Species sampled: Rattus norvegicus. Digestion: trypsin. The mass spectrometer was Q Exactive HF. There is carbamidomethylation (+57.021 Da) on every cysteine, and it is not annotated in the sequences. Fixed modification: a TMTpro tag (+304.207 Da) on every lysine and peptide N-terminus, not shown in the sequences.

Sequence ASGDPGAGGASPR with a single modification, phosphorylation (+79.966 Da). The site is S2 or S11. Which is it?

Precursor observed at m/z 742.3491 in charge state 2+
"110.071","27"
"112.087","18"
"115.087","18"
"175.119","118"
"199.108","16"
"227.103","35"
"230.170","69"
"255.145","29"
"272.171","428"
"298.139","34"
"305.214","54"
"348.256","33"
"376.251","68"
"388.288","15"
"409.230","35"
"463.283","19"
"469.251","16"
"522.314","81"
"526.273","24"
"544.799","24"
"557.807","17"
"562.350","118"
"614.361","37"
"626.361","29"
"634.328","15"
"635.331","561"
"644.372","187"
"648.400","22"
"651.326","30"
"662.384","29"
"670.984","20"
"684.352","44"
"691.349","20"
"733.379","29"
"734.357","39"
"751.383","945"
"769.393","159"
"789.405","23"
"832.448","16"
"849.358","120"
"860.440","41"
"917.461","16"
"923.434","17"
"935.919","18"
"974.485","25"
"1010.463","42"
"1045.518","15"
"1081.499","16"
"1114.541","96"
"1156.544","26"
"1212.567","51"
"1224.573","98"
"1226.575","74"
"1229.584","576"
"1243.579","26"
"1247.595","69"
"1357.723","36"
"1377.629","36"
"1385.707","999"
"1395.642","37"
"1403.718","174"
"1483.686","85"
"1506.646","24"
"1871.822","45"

Agreement with b4 at 635.331, y9 at 849.358 and b7 at 860.440 is found for S11 but not for S2. The modification is on S11: ASGDPGAGGAS(ph)PR.

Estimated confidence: 99%
Fragment matches: {"175.119": "y1", "272.171": "y2", "849.358": "y9", "376.251": "b1", "463.283": "b2", "635.331": "b4", "789.405": "b6", "860.440": "b7", "917.461": "b8", "974.485": "b9", "1045.518": "b10", "255.145": "y2-17", "469.251": "y5-98", "526.273": "y6-98", "751.383": "y9-98", "923.434": "y11-98", "1010.463": "y12-98", "1114.541": "b11-98", "348.256": "a1", "832.448": "a7", "1483.686": "p", "112.087": "Imm-R-17", "305.214": "whole tag"}